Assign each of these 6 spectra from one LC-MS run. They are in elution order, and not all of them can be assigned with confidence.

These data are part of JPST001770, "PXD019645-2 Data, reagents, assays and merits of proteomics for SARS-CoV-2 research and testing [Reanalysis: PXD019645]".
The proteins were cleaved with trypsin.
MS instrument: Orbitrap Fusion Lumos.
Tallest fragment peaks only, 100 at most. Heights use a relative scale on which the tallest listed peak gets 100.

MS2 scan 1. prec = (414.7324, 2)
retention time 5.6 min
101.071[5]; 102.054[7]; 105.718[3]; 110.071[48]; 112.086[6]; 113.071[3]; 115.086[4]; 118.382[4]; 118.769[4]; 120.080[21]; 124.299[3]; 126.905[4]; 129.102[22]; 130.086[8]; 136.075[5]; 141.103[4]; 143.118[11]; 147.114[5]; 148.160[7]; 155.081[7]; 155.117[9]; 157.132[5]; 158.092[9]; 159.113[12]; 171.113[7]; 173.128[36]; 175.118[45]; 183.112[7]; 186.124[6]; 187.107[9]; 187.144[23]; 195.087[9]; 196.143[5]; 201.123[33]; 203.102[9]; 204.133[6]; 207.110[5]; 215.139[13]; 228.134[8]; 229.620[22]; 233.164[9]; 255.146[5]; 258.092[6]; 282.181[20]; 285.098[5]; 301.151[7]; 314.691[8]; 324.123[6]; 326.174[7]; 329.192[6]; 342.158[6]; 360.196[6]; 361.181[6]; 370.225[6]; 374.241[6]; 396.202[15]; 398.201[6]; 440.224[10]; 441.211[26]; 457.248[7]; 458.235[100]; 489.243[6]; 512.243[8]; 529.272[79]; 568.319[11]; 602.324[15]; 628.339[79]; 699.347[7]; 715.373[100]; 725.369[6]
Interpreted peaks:
immonium E 102.054
immonium R-NH3 112.086
VA-CO internal 143.118
PG internal 155.081
y1-NH3 158.092
SV-CO internal 159.113
VA internal 171.113
a2 173.128
y1 175.118
b2-H2O 183.112
SV internal 187.107
b2 201.123
y4++ 229.620
b3-H2O 282.181
y3 361.181
y4-H2O 440.224
y4-NH3 441.211
y4 458.235
y5-NH3 512.243
y5 529.272
y6 628.339
y7 715.373
Matches: {"LSVAPGER": 0.95}
Modified residues: none
Molecular formula: C35H61N11O12
Calculated mass: 827.4501 Da
Precursor mass error: +0.2 ppm
Stretches of unproven order: G6-E7

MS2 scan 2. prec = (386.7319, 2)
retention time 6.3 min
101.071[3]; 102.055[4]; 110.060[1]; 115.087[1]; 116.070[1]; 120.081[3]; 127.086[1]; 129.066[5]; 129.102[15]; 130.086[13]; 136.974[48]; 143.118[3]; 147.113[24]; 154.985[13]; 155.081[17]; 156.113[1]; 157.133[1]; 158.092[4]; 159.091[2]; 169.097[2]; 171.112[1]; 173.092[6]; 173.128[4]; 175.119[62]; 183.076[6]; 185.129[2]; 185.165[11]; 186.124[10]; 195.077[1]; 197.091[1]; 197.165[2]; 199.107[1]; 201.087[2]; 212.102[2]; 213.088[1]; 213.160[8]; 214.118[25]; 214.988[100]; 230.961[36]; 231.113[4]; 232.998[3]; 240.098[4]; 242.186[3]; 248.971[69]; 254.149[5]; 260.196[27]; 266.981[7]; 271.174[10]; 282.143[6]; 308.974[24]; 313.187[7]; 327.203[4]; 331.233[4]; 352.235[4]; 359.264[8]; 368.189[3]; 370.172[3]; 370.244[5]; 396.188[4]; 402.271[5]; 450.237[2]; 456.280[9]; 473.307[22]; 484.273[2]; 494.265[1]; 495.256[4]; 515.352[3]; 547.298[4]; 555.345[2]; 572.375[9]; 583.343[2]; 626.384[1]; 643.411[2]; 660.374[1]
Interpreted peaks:
a1 102.055
y1-H2O 129.102
y1-NH3 130.086
y1 147.113
a2 173.092
b2-H2O 183.076
b2 201.087
y2-H2O 242.186
y2 260.196
b3-H2O 282.143
VNV internal 313.187
NVL internal 327.203
y3 359.264
b4-H2O 396.188
y4-NH3 456.280
y4 473.307
b5-H2O 495.256
y5-NH3 555.345
y5 572.375
y6-NH3 626.384
y6 643.411
Matches: {"EAVNVLK": 0.95}
Modified residues: none
Molecular formula: C34H61N9O11
Calculated mass: 771.4491 Da
Precursor mass error: +0.2 ppm
Stretches of unproven order: none

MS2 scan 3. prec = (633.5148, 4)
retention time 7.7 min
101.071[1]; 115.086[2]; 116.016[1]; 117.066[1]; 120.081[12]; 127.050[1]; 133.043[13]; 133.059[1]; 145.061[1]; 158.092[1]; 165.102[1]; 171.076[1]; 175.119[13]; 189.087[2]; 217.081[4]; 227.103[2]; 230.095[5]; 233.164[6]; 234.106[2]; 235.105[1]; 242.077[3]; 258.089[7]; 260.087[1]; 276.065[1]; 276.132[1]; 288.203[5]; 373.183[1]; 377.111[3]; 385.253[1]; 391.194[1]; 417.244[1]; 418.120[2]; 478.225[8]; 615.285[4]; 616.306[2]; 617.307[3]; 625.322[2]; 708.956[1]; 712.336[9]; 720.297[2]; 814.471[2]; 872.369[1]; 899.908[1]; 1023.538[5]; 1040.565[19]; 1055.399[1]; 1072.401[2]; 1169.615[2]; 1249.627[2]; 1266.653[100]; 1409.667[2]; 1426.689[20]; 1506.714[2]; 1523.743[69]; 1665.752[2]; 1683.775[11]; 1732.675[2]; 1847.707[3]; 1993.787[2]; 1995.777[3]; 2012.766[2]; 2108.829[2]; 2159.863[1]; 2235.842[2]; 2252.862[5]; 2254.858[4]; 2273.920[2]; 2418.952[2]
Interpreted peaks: no ion series assigned
Matches: unknown

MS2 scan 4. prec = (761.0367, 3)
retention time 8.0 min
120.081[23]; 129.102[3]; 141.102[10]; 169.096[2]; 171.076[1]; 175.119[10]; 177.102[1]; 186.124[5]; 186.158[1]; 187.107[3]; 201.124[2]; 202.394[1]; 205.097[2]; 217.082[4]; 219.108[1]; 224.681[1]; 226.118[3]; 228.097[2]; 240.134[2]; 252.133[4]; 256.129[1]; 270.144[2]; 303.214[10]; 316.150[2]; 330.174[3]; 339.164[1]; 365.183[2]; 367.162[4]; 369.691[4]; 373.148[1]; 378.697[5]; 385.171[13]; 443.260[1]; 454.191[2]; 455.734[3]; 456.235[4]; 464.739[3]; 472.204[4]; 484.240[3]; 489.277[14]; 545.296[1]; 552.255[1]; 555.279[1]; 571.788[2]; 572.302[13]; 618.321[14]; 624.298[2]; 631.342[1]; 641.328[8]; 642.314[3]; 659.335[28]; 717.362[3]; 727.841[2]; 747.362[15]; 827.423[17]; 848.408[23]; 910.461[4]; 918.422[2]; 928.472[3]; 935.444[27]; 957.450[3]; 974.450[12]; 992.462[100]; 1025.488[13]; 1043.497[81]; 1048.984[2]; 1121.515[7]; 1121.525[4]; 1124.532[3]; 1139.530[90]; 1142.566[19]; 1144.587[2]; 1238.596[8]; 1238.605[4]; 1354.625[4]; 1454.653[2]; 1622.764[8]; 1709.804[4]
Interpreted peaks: no ion series assigned
Matches: not identified

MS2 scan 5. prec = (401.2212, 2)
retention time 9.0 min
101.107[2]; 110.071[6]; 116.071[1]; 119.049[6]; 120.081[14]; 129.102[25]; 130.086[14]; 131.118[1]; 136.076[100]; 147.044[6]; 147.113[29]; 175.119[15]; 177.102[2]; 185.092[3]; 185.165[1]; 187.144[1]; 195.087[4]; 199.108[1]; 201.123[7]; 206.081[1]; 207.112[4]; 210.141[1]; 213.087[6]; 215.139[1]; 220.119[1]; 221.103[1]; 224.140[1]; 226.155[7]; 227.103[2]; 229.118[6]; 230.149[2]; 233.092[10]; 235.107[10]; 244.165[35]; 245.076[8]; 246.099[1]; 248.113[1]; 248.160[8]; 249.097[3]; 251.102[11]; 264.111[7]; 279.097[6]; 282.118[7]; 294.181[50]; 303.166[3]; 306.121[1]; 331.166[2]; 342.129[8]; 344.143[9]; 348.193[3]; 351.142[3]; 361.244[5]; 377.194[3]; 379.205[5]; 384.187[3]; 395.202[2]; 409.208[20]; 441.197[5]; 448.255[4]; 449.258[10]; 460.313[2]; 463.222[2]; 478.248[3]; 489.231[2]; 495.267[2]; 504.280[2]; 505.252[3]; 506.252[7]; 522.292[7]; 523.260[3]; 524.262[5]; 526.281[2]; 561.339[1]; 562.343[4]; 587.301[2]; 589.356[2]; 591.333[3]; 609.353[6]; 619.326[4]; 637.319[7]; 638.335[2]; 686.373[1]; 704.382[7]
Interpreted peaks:
immonium K 101.107
y1-H2O 129.102
y1-NH3 130.086
y1 147.113
a2 201.123
b2 229.118
y2-H2O 230.149
y2 248.160
b3 344.143
y3 361.244
b4 441.197
b6-H2O 637.319
Matches: {"DLDPLTK": 0.40}

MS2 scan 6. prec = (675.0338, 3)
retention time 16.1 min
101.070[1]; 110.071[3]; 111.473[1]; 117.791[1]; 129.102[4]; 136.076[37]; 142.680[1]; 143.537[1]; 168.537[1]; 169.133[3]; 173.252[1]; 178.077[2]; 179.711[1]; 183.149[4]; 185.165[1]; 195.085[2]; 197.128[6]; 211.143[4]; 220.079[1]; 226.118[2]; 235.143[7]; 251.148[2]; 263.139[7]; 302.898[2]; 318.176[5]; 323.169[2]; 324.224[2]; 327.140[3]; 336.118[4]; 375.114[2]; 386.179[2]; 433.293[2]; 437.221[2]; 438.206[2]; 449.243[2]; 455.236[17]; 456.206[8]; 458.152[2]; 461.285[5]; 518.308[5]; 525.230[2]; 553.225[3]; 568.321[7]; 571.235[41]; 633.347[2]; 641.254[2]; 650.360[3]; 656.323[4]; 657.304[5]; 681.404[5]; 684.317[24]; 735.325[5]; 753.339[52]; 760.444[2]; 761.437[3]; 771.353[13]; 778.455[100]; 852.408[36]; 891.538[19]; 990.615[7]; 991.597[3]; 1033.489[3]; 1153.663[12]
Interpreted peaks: no ion series assigned
Matches: not identified